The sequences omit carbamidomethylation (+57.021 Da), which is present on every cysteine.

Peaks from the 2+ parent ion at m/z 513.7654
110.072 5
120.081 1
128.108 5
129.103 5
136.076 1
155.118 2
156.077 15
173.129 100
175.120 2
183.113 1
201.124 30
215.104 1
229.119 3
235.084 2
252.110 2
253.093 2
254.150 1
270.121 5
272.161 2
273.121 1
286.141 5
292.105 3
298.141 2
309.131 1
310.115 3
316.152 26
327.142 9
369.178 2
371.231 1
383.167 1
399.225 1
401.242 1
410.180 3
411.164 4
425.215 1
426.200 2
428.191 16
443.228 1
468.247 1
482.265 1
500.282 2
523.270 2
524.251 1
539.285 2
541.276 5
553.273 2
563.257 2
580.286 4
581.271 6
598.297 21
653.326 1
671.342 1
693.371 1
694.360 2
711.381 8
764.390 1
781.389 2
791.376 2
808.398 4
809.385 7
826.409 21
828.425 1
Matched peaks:
  156.077 y1+ +H
  270.121 y2+ +N
  327.142 y3+ +G
  428.191 y4+ +T
  541.276 y5+ +L
  598.297 y6+ +G
  711.381 y7+ +L
  826.409 y8+ +D
  201.124 b2+ +TV
  316.152 b3+ +D
  252.110 y2-H2O+
  253.093 y2-NH3+
  309.131 y3-H2O+
  310.115 y3-NH3+
  410.180 y4-H2O+
  411.164 y4-NH3+
  523.270 y5-H2O+
  524.251 y5-NH3+
  580.286 y6-H2O+
  581.271 y6-NH3+
  693.371 y7-H2O+
  694.360 y7-NH3+
  808.398 y8-H2O+
  809.385 y8-NH3+
  183.113 b2-H2O+
  298.141 b3-H2O+
  468.247 b5-H2O+
  173.129 a2+
  215.104 internal VD
  229.119 internal DL
  254.150 internal GLT-H2O
  272.161 internal GLT
  273.121 internal TGN
  286.141 internal DLG
  399.225 internal DLGL
  110.072 imm H
Putative peptide: TVDLGLTGNH, probability 0.99
Elemental formula: C43H71N13O16 | Bonds covered: 8 of 9 | Organism: Homo sapiens | Order taken from the database: T1-V2

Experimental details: Species: Homo sapiens. Fragmentation by HCD.